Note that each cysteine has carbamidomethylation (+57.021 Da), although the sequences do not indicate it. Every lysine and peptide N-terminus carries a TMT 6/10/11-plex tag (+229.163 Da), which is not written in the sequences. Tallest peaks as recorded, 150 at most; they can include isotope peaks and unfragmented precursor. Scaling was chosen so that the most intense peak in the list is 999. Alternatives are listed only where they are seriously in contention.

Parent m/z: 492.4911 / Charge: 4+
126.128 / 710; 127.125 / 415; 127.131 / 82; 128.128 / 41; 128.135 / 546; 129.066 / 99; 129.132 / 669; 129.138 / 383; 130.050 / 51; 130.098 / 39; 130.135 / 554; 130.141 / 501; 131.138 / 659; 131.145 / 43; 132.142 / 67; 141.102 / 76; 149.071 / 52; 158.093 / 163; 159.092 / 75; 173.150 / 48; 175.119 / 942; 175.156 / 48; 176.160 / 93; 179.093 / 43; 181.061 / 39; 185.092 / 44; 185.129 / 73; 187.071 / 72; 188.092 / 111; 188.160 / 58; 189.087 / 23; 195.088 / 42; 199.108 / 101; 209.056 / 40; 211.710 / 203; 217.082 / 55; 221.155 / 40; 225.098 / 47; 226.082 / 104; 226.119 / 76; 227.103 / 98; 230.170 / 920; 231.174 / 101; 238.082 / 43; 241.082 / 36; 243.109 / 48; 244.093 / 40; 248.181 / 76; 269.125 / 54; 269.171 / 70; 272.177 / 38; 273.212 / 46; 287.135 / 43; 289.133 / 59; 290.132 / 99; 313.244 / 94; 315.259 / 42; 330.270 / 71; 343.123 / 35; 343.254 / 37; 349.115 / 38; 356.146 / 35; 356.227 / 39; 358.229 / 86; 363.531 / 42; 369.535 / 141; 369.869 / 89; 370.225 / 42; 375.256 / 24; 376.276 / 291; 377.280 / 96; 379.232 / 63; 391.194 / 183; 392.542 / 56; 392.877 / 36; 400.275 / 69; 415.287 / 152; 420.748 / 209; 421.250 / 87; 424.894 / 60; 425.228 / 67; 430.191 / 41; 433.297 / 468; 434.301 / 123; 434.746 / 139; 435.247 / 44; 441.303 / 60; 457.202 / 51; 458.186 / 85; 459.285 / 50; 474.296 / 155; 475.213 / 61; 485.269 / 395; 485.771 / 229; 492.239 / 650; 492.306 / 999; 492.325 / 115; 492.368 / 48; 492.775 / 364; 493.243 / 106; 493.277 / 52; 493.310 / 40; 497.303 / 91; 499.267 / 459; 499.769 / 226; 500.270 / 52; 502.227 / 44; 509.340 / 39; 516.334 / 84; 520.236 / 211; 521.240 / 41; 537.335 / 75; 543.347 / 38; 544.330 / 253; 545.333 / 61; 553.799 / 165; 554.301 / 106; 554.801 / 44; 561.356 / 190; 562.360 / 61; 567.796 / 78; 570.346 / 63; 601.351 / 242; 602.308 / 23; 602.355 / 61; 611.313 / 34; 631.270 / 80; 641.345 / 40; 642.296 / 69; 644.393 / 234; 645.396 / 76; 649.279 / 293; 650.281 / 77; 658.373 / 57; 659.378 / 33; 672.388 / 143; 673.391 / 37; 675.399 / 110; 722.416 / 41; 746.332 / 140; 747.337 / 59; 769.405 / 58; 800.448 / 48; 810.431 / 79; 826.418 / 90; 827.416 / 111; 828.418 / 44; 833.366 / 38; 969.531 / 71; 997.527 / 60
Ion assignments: y(1) at 175.119; tag ion at 230.170; reporter ion at 126.128; reporter ion at 129.132; reporter ion at 131.138; reporter ion at 130.135; reporter ion at 128.135; reporter ion at 130.141; b(6)(2+) at 499.267; reporter ion at 127.125; reporter ion at 129.138; y(5) at 649.279; b(6)(2+) iso1 at 499.769; y(4) at 520.236; y(3) at 391.194; y(1)-NH3 at 158.093; y(6) at 746.332; b(5)(2+) at 434.746; tag ion iso1 at 231.174; b(2)-NH3 at 497.303; b(1) at 358.229; reporter ion at 127.131; y(5)-H2O at 631.270; b(7)(2+) at 567.796; y(5) iso1 at 650.281; a(6) at 969.531; reporter ion iso1 at 132.142; b(6) at 997.527; y(6) iso1 at 747.337; b(6)(2+) iso2 at 500.270; b(5)(2+) iso1 at 435.247; y(4)-H2O at 502.227; reporter ion at 131.145; y(2)-NH3 at 287.135; b(4)(2+) at 370.225; y(4) iso1 at 521.240; b(4)-NH3 at 722.416; reporter ion at 128.128; y(7) at 833.366; int PEE at 356.146; b(8)(2+) at 611.313; b(8)-H2O(2+) at 602.308
Sequence: QRPQEEHSPEESER (high)
Monoisotopic mass: 1965.9343 Da
Error: +0.5 ppm
Matched intensity: 46%
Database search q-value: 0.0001
Neutral mass: 1965.935 Da

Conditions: Organism: Mus musculus. Sample conditions: material: liver. Digestion protease: trypsin. The spectra were recorded on Q Exactive HF.